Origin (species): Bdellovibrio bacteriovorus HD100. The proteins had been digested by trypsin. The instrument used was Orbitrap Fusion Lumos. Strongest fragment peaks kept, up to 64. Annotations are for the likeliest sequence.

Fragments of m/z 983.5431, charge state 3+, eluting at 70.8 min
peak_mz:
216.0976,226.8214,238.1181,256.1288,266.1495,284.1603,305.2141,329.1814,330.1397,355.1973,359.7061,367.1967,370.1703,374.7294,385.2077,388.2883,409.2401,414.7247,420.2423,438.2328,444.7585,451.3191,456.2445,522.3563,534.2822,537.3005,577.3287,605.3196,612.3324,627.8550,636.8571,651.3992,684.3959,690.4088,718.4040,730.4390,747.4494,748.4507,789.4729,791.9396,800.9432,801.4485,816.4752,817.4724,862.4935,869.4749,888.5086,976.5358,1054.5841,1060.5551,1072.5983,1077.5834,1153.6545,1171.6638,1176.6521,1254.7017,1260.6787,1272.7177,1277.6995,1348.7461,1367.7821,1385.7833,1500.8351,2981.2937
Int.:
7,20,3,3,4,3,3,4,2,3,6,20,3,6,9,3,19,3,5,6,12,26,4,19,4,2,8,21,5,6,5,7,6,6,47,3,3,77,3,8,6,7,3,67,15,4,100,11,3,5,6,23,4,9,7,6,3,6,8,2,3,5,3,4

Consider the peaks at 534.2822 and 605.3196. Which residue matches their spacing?
Gap: 71.0374 | Match: alanine (A) | Residue mass: 71.0371

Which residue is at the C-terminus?
Residue: lysine (K).

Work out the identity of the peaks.
451.3191  y1 +K(tmtpro)
522.3563  y2 +A
651.3992  y3 +E
748.4507  y4 +P
374.7294  y4^2
862.4935  y5 +N
976.5358  y6 +N
1077.5834  y7 +T
1176.6521  y8 +V
1277.6995  y9 +T
1348.7461  y10 +A
420.2423  b1 +(tmtpro)-D
534.2822  b2 +N
605.3196  b3 +A
718.4040  b4 +I
817.4724  b5 +V
888.5086  b6 +A
1072.5983  b8 +PS
1171.6638  b9 +V
1272.7177  b10 +T
1385.7833  b11 +L
730.4390  y4-H2O
1060.5551  y7-NH3
1260.6787  y9-NH3
1054.5841  b8-H2O
1153.6545  b9-H2O
1254.7017  b10-H2O
1367.7821  b11-H2O
577.3287  a3
690.4088  a4
789.4729  a5
216.0976  internal-NT
238.1181  internal-APS-H2O
256.1288  internal-APS
266.1495  internal-PSV-H2O
284.1603  internal-PSV
329.1814  internal-TLN
330.1397  internal-TNN
355.1973  internal-VAPS
385.2077  internal-PSVT
612.3324  internal-PSVTLN
305.2141  whole tag

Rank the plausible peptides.
(tmtpro)-DNAIVAPSVTLNTATVTNNPEAK(tmtpro) (99%)

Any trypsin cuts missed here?
Zero.

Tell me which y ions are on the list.
y1, y2, y3, y4, y5, y6, y7, y8, y9 and y10.